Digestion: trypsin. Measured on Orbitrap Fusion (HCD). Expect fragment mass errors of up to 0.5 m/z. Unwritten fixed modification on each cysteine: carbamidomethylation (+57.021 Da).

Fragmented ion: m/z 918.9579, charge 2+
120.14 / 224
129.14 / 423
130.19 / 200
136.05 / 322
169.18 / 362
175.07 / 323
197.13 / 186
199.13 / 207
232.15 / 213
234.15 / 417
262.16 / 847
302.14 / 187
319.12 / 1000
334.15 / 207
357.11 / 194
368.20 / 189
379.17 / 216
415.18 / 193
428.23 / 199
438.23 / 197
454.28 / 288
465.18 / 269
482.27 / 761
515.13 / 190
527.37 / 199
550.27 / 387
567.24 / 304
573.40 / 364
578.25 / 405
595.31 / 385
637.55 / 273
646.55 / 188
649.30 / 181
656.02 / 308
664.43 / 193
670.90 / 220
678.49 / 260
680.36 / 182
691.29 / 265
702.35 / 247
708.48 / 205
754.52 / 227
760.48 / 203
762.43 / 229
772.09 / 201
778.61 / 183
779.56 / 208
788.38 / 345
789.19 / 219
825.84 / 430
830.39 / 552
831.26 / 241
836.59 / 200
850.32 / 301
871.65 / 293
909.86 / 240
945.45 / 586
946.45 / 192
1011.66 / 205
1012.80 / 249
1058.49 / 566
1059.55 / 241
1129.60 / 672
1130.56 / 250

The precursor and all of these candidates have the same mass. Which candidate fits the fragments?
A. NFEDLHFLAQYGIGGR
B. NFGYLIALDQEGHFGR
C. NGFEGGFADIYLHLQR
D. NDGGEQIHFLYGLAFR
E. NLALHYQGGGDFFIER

B: NFGYLIALDQEGHFGR.

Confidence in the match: firm, 99%
Peak identities: 120.14 immonium F, 136.05 immonium Y, 175.07 y1, 232.15 y2, 234.15 a2, 262.16 b2, 302.14 b3-NH3, 319.12 b3, 379.17 y3, 454.28 a4, 465.18 b4-NH3, 482.27 b4, 573.40 y5, 578.25 b5-NH3, 595.31 b5, 678.49 y12++, 680.36 a6, 691.29 b6-NH3, 702.35 y6, 708.48 b6, 762.43 b7-NH3, 779.56 b7 or y14-H2O++, 788.38 y14++, 830.39 y7, 831.26 y7 M+1, 909.86 p-H2O++, 945.45 y8, 946.45 y8 M+1, 1058.49 y9, 1059.55 y9 M+1, 1129.60 y10, 1130.56 y10 M+1